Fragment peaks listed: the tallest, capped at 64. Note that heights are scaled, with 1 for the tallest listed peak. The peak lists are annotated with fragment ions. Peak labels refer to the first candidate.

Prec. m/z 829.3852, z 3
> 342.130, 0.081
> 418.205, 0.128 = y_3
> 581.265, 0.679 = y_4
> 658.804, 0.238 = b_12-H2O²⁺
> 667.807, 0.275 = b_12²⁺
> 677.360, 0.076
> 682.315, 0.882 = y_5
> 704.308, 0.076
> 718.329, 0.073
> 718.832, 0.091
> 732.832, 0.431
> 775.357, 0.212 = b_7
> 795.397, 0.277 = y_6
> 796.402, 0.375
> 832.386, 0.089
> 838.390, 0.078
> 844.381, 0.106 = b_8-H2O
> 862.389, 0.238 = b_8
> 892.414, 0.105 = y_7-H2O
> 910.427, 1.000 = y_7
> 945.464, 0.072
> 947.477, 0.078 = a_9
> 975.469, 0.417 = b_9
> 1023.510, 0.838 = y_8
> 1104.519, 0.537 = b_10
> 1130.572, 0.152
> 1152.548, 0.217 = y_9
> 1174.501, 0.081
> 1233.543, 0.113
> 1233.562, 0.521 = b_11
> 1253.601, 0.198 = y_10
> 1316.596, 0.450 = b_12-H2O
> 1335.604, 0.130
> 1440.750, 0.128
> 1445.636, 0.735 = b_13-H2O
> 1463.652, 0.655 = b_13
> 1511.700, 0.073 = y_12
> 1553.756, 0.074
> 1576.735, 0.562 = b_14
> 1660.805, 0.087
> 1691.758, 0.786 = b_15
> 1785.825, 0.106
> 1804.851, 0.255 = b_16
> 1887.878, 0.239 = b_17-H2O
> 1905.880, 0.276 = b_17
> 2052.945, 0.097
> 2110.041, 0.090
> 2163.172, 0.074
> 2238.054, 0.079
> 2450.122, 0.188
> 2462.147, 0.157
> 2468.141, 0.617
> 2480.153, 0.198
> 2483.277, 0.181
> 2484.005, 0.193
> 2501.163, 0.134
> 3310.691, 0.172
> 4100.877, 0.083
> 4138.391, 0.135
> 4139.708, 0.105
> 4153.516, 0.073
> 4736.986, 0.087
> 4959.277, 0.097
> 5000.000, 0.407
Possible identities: {"RPGEMGFSIEETELDLTYNER": 0.99}
Elemental formula: C106H164N28O39S; Precursor mass error: -3.8 ppm; Intensity explained: 67%; Cleavages seen: 12 of 20; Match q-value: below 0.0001

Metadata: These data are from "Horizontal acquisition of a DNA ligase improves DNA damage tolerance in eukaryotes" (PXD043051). Species: Adineta vaga. Conditions of this sample: material: whole animal soluble protein extract. Cleaved with trypsin. Measurements were performed with timsTOF Pro as the instrument.